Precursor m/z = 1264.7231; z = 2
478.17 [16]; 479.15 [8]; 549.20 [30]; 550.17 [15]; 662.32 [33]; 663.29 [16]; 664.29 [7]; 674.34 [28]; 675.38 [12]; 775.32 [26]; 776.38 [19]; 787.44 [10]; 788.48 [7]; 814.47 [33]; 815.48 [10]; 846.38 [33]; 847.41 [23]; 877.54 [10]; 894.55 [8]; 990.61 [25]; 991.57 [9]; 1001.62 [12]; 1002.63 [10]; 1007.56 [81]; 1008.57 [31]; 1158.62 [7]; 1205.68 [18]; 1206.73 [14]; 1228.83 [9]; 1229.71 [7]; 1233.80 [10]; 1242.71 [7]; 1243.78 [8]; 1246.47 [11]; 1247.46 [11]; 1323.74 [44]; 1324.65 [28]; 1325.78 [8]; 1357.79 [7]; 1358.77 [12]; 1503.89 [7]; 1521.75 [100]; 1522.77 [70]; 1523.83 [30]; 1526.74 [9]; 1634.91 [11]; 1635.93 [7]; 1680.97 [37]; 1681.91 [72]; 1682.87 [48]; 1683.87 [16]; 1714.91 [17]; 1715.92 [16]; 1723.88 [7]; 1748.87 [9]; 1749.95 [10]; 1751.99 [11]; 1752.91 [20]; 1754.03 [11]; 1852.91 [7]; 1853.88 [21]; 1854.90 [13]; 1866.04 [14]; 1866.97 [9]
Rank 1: AGLLLQLANLPTPPESVPINMLVK
ID confidence: 90%
Other possibilities: none
Error: -5.2 ppm
Share of listed intensity explained: 46%
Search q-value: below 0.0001
Neutral mass: 2527.432 Da
Order taken from the database: A1-A8, P11-T12, P13-V17, P18-K24
Fragment annotation: 662.32 = y12(2+), 814.47 = y7, 815.48 = y7 13C, 877.54 = b9-NH3, 894.55 = b9, 990.61 = b10-NH3, 991.57 = b10-NH3 13C, 1007.56 = b10, 1008.57 = b10 13C, 1205.68 = b12, 1206.73 = b12 13C, 1323.74 = y12, 1324.65 = y12 13C, 1503.89 = y14-H2O, 1521.75 = y14, 1522.77 = y14 13C, 1634.91 = y15, 1635.93 = y15 13C, 1714.91 = b17, 1715.92 = b17 13C, 1748.87 = y16, 1749.95 = y16 13C

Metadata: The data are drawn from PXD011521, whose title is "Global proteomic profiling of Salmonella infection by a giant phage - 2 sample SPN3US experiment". Digestion protease: trypsin. Data were collected on LTQ Orbitrap Velos. Fragment masses are of low resolution, good to about 0.5 m/z.